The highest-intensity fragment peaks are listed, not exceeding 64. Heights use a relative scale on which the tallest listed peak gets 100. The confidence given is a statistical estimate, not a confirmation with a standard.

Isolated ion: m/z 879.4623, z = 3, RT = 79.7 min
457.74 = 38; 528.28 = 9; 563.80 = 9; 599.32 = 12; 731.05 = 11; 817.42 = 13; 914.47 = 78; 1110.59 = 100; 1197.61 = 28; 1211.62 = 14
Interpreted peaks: y10 at 1110.59, y8 at 914.47, y8^2 at 457.74, b10 at 1197.61, y11 at 1211.62, y7 at 817.42, b10^2 at 599.32, b8^2 at 528.28, b9^2 at 563.80
Putative peptide: K[+114.0429]TDPWSLLAAVETPVPSDLQAQR (probable, 90%)
Modifications: a diglycine remnant of ubiquitin on K1
Mass error: +1.7 ppm
Intensity explained: 96%
Bond coverage: 7 of 22
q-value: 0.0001
Order not fixed by the main ion series: K1-L8, V11-E12, P14-V15, S17-R23

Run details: The sample material stems from Mus musculus. The sample: material: macrophages; treatment: vehicle (PBS); extract: K-ε-GG ubiquitin remnant peptide enrichment. The protease here was trypsin. Spectra from Q Exactive, fragmentation method HCD.